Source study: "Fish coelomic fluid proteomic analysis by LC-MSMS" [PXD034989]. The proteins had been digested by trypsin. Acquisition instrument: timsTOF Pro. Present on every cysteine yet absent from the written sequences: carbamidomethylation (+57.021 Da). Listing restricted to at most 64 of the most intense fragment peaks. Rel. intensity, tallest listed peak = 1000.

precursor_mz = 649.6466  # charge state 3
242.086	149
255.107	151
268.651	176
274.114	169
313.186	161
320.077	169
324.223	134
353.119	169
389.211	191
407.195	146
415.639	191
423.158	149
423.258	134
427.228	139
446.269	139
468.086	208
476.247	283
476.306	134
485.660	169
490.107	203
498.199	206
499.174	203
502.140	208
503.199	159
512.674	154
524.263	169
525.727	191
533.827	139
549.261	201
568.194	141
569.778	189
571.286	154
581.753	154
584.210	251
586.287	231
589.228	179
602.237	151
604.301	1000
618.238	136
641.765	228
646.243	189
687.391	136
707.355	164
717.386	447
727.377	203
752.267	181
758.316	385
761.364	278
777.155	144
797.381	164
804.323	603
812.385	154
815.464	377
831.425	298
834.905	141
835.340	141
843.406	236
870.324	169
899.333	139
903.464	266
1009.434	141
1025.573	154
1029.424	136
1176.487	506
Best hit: EQQEMSAQLANLQSDVR
Confidence in the match: fairly confident
Modifications: none | Explained intensity: 26% | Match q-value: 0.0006
Explained peaks: 389.21 = y3 | 476.25 = y4 | 604.30 = y5 | 717.39 = y6 | 831.43 = y7 | 646.24 = b5 | 804.32 = b7 | 586.29 = y5-H2O | 313.19 = int AQL | 427.23 = int QLAN